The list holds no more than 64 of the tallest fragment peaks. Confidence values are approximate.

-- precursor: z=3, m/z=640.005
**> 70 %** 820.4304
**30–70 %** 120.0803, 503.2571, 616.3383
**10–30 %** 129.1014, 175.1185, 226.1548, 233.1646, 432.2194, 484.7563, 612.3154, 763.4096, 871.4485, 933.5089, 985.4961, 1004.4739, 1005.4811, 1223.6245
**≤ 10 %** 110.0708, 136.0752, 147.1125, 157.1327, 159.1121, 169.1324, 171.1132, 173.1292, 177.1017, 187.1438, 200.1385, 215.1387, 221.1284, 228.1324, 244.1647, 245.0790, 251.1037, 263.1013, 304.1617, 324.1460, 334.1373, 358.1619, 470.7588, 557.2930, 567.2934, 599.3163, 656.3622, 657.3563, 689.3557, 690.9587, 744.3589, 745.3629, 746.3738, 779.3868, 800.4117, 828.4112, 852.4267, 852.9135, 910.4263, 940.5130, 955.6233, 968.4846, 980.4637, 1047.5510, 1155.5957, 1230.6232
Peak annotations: 175.12 (y(1)+ +R), 304.16 (y(2)+ +E), 432.22 (y(3)+ +Q), 503.26 (y(4)+ +A), 616.34 (y(5)+ +L), 763.41 (y(6)+ +F), 820.43 (y(7)+ +G), 933.51 (y(8)+ +L), 1047.55 (y(9)+ +N), 200.14 (b(2)+ +AK), 557.29 (b(5)+ +DEI), 656.36 (b(6)+ +V), 800.41 (b(8)+ +SG), 871.45 (b(9)+ +A), 985.50 (b(10)+ +N), 1155.60 (b(12)+ +LG), 599.32 (y(5)-NH3+), 746.37 (y(6)-NH3+), 171.11 (int LG), 228.13 (int NL), 358.16 (int DEI), 120.08 (Imm-F)
Proposed peptides:
#1 AKDEIVSGANLGFLAQER, 0.99
Chemical formula: C83H136N24O28
Calculated monoisotopic mass: 1916.9956 Da
Bond coverage: 13 of 17
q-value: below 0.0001
Taxon: Toxoplasma gondii
Measured neutral mass: 1916.993 Da
Order not shown by the fragments: A1-K2, D3-I5, S7-G8

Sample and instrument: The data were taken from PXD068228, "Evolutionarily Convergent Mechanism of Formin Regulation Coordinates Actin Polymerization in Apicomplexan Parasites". The material is from Toxoplasma gondii ME49. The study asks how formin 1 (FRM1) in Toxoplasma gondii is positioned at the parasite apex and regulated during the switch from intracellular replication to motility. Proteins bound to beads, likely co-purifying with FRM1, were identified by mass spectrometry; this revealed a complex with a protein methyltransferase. Sample details: strain: ME49; extract: in-gel tryptic digest. The digestion used trypsin. The instrument was Orbitrap Eclipse.